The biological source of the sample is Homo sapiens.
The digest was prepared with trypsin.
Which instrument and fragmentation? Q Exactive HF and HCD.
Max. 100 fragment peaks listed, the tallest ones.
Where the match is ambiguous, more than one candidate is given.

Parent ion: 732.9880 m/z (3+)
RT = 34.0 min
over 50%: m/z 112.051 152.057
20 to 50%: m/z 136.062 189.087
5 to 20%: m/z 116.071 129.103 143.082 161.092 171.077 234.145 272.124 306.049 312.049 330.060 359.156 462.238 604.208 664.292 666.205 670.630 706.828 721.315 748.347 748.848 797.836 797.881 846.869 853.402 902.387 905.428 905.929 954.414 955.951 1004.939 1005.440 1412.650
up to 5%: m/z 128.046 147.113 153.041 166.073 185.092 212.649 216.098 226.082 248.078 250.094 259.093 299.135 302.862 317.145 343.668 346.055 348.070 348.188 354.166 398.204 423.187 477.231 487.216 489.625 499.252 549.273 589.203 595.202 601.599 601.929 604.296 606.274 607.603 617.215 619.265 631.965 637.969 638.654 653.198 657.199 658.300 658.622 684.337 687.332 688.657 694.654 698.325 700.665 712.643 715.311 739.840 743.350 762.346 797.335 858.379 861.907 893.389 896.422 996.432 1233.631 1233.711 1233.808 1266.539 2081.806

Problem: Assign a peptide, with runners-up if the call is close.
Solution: STTSQVT(+79.97)PAEEKDGHSPMSK (0.99)

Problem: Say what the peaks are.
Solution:
- y1-H2O, 129.103
- y1, 147.113
- a2, 161.092
- b2-H2O, 171.077
- b2, 189.087
- y2, 234.145
- b3-H2O, 272.124
- internal TSQ-H2O, 299.135
- internal TSQ, 317.145
- y6 2+, 343.668
- b4-H2O, 359.156
- y4, 462.238
- b5-H2O, 487.216
- y5, 549.273
- b6, 604.296
- y12 2+, 658.300
- b7-H3PO4, 687.332
- y13 2+, 706.828
- y7, 743.350
- y14-H3PO4 2+, 748.347
- y14-H3PO4 2+ isotope, 748.848
- y14 2+, 797.335
- y14 2+ isotope, 797.836
- y15-H3PO4 2+, 797.881
- y15 2+, 846.869
- y8, 858.379
- y16-H3PO4 2+, 861.907
- y16-NH3 2+, 902.387
- y17-H3PO4 2+, 905.428
- y17-H3PO4 2+ isotope, 905.929
- y17 2+, 954.414
- y18-H3PO4 2+, 955.951
- y18-NH3 2+, 996.432
- y18 2+, 1004.939
- y18 2+ isotope, 1005.440
- y13, 1412.650

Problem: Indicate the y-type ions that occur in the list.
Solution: y1, y2, y4, y5, y6, y7, y8, y12, y13, y14, y15, y17 and y18.

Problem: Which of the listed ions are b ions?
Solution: b2 and b6.